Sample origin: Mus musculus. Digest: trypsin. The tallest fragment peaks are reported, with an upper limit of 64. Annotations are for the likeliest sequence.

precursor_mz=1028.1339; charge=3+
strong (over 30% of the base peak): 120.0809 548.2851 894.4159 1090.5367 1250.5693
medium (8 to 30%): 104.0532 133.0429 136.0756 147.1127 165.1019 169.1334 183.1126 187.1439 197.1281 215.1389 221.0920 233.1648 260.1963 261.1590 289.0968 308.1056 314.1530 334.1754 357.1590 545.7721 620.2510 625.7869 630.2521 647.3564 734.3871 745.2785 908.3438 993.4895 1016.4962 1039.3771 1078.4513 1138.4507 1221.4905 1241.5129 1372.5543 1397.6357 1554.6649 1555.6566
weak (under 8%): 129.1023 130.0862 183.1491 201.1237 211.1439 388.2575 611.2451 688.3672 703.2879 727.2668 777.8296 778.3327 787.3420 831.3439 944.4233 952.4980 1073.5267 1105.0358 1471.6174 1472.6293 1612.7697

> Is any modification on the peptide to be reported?
Yes, the peptide has carbamidomethylation on C8, carbamidomethylation on C17, carbamidomethylation on C20 and carbamidomethylation on C23.

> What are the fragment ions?
y1 = 147.1127, y2 = 260.1963, y3 = 388.2575, y4 = 548.2851, y5 = 647.3564, y6 = 734.3871, y7 = 894.4159, y8 = 993.4895, y9 = 1090.5367, y9²⁺ = 545.7721, y10 = 1250.5693, y10²⁺ = 625.7869, y11 = 1397.6357, b2 = 221.0920, b3 = 334.1754, b7 = 688.3672, b10 = 1078.4513, b11 = 1241.5129, b12 = 1372.5543, b13 = 1471.6174, y1-H2O = 129.1023, y1-NH3 = 130.0862, b14-H2O = 1554.6649, internal-PV-CO = 169.1334, internal-SI-H2O = 183.1126, internal-IP-CO = 183.1491, internal-TL-CO = 187.1439, internal-PV = 197.1281, internal-SI = 201.1237, internal-IP = 211.1439, internal-TL = 215.1389, internal-LF-CO = 233.1648, internal-LF = 261.1590, internal-C[Carbamidomethyl]Q = 289.0968, internal-FC[Carbamidomethyl] = 308.1056, internal-C[Carbamidomethyl]PV = 357.1590, internal-PGSIC[Carbamidomethyl]D = 630.2521, internal-PVC[Carbamidomethyl]SVC[Carbamidomethyl] = 703.2879, imm(M) = 104.0532, imm(F) = 120.0809, imm(C(cam)) = 133.0429, imm(Y) = 136.0756, b13 isotope = 1472.6293, b14-H2O isotope = 1555.6566

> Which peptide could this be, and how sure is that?
YGIPGSIC[Carbamidomethyl]DDYMVTLFC[Carbamidomethyl]PVC[Carbamidomethyl]SVC[Carbamidomethyl]QLK
Posterior probability: 99%
Alternatives: none

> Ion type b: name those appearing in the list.
b2, b3, b7, b10, b11, b12 and b13.

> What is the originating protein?
Placenta-specific gene 8 protein (Plac8, Q9JI48), residues 75 to 100.

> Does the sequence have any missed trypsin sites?
No missed sites.